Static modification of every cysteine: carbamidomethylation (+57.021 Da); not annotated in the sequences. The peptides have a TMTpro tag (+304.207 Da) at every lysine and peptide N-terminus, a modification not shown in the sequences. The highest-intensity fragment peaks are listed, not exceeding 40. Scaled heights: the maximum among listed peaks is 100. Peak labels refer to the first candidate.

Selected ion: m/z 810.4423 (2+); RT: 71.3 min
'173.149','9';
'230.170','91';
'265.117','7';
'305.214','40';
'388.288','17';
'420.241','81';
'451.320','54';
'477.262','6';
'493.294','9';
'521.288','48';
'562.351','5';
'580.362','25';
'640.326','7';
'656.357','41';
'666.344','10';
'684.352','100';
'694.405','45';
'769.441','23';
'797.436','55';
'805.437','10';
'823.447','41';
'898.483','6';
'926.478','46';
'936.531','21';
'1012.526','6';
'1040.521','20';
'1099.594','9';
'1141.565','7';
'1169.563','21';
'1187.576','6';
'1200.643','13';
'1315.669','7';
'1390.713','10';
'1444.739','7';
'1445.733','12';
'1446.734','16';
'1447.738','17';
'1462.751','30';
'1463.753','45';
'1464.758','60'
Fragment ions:
684.352  b3
420.241  b1
797.436  b4
451.320  y1
521.288  b2
926.478  b5
694.405  y3
656.357  a3
823.447  y4
305.214  tag ion
580.362  y2
769.441  a4
936.531  y5
1169.563  b7
1040.521  b6
1200.643  y7
805.437  y4-H2O
666.344  b3-H2O
493.294  a2
1099.594  y6
265.117  int TY
1141.565  a7
898.483  a5
1012.526  a6
562.351  y2-H2O
Top candidate: DTYIENEK
Confidence: 0.99
Modifications: only the fixed ones
Calculated monoisotopic mass: 1618.8699 Da
Mass error: +0.1 ppm
Matched intensity: 69%
Backbone bonds with an ion: 7 of 7
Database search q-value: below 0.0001

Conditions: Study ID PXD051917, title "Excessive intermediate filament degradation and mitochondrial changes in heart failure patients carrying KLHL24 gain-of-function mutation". Sample from Homo sapiens. For digestion, trypsin was used. Instrument = Orbitrap Exploris 480; fragmentation = HCD.